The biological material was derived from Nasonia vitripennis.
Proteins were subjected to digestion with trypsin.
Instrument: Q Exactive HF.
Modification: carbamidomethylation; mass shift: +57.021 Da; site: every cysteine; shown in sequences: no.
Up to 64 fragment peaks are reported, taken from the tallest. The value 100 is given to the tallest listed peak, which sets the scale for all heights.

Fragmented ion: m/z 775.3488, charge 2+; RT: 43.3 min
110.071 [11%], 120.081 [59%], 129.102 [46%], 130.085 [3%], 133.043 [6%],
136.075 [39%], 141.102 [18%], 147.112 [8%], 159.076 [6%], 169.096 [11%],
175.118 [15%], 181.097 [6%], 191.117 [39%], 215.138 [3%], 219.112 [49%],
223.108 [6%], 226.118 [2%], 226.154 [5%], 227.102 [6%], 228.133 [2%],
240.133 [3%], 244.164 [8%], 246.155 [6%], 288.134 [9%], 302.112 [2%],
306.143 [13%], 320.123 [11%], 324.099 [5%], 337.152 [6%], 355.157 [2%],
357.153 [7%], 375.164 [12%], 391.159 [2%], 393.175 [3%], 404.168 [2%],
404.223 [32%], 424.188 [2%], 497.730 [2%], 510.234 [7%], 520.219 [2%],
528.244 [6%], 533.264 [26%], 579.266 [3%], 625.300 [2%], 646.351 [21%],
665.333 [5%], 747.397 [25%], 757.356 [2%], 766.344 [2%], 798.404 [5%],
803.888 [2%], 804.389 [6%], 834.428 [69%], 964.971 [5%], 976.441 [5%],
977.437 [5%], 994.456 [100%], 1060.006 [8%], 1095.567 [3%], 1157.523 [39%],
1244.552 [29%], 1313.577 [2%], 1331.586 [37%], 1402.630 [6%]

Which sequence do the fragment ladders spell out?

Converting the precursor at m/z 775.3488 (2+) to neutral mass gives 1548.683 Da.

y series | from C-terminus | start H2O + H+ (19.018):
y1 175.118: +156.100 = R
y2 246.155: +71.037 = A
y4 404.223: +158.068 = a gap that may be A + S, or G + T (this step gives no order)
y5 533.264: +129.041 = E
y6 646.351: +113.087 = L/I
y7 747.397: +101.046 = T
y8 834.428: +87.031 = S
y9 994.456: +160.028 = C(+57.02)
y10 1157.523: +163.067 = Y
y11 1244.552: +87.029 = S
y12 1331.586: +87.034 = S
y13 1402.630: +71.044 = A
Delta (MH+ - last y): 147.06 = F

The b ions, taken from the N-terminus, build up from a proton (1.007):
b2 219.112: +218.105 = a gap that may be A + F (this step gives no order)
b3 306.143: +87.031 = S
b4 393.175: +87.032 = S

Partial sequence: FASSYCSTLE{158.068}AR. Read L as L or I.

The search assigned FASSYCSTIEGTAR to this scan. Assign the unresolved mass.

Gap 158.068 -> GT (158.069)
Its calculated mass is 1548.688 Da, and the precursor gives 1548.683.

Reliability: 99%
Marked peaks: 120.081 -> imm F | 133.043 -> imm C(cam) | 136.075 -> imm Y | 159.076 -> internal AS | 175.118 -> y1 | 191.117 -> a2 | 215.138 -> internal TI | 219.112 -> b2 | 246.155 -> y2 | 288.134 -> b3-H2O | 306.143 -> b3 | 324.099 -> internal YC | 375.164 -> b4-H2O | 393.175 -> b4 | 404.223 -> y4 | 497.730 -> y9++ | 533.264 -> y5 | 579.266 -> y10++ | 646.351 -> y6 | 747.397 -> y7 | 766.344 -> precursor-H2O++ | 834.428 -> y8 | 976.441 -> y9-H2O | 977.437 -> y9-NH3 | 994.456 -> y9 | 1157.523 -> y10 | 1244.552 -> y11 | 1313.577 -> y12-H2O | 1331.586 -> y12 | 1402.630 -> y13